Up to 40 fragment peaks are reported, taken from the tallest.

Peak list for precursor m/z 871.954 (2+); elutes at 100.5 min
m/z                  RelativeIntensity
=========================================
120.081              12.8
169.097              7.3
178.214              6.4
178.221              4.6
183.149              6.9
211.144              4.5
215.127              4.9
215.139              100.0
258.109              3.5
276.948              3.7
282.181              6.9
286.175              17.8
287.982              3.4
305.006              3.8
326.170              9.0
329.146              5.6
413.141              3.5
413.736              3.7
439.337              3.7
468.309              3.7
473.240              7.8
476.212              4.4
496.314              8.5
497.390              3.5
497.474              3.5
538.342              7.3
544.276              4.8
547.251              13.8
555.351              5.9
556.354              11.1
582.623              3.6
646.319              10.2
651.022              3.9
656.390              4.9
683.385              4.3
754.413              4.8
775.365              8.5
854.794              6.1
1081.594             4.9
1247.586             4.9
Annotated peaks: 120.08 = imm. F | 169.10 = int. AP | 183.15 = int. PI-CO | 211.14 = int. PI | 215.14 = y2+ | 258.11 = int. ADA | 282.18 = int. PIA | 286.18 = y3+ | 326.17 = int. VEP | 329.15 = int. ADAA | 473.24 = int. PIDF | 476.21 = b5+ | 496.31 = y5+ | 547.25 = b6+ | 646.32 = b7+ | 775.37 = b8+ | 1247.59 = b12+
Plausible peptides:
#1 AFADAAVEPIDFPIAPV [fairly confident, 90%]
Modifications: none
Elemental formula: C83H123N17O24
Theoretical neutral mass: 1741.8927 Da
Observed mass: 1741.893 Da

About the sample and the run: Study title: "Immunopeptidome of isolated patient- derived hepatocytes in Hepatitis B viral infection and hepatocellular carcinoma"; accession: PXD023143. The sample material stems from Homo sapiens. HLA-I immunoprecipitation from isolated hepatocytes; peptides eluted with 0.15% TFA, 10 kDa filtered, C18/HLB desalted; nanoLC (50 cm C18, 2 h gradient) on Orbitrap Fusion Lumos, positive mode, DDA with HCD fragmentation. Data were acquired on peptides that had not been treated with a protease. Instrument = Orbitrap Fusion Lumos; fragmentation = HCD.